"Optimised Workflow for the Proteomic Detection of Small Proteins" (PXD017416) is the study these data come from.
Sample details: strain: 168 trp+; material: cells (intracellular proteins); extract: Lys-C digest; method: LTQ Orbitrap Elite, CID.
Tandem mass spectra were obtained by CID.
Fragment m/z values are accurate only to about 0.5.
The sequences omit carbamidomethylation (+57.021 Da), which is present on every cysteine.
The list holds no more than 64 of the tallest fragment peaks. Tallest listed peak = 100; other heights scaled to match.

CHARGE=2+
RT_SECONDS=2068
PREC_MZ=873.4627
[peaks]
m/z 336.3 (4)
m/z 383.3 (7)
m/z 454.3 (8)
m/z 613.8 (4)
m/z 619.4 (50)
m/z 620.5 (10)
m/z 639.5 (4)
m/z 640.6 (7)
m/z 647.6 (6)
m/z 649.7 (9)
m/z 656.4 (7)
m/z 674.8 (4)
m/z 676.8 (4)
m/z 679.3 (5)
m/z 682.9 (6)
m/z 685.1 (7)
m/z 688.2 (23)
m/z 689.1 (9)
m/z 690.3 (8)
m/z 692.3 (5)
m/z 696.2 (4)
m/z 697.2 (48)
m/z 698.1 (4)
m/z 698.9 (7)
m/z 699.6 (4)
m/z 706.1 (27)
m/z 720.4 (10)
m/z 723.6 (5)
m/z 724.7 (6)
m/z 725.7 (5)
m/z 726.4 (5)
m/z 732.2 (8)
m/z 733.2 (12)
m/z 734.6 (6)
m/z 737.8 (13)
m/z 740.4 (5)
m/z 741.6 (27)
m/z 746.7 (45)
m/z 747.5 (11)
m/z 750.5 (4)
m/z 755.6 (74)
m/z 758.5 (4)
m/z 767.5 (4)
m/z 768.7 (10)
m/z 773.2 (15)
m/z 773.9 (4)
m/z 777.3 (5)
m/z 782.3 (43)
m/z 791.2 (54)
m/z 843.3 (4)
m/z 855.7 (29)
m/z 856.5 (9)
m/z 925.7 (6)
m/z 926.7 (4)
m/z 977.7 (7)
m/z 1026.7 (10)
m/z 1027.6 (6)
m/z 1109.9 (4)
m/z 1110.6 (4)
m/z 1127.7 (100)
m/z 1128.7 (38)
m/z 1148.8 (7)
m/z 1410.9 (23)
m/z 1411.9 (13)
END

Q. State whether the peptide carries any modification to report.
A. No, nothing to report.

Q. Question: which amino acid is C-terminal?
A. Residue: phenylalanine (F).

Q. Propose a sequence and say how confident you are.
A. VIANAEGNRTTPSVVAF [near certain]

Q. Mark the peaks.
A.
m/z 336.3: y3
m/z 619.4: y6
m/z 720.4: y7
m/z 977.7: y9
m/z 1148.8: y11
m/z 639.5: y12++
m/z 732.2: y14++
m/z 767.5: y15++
m/z 925.7: b9
m/z 1026.7: b10
m/z 1127.7: b11
m/z 1410.9: b14
m/z 706.1: b14++
m/z 755.6: b15++
m/z 791.2: b16++
m/z 697.2: b14-H2O++
m/z 741.6: a8
m/z 620.5: y6 iso1
m/z 926.7: b9 iso1
m/z 1027.6: b10 iso1
m/z 1128.7: b11 iso1
m/z 1411.9: b14 iso1

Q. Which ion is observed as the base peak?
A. m/z 1127.7: b11, the first 11 residues (VIANAEGNRTT), charge 1+.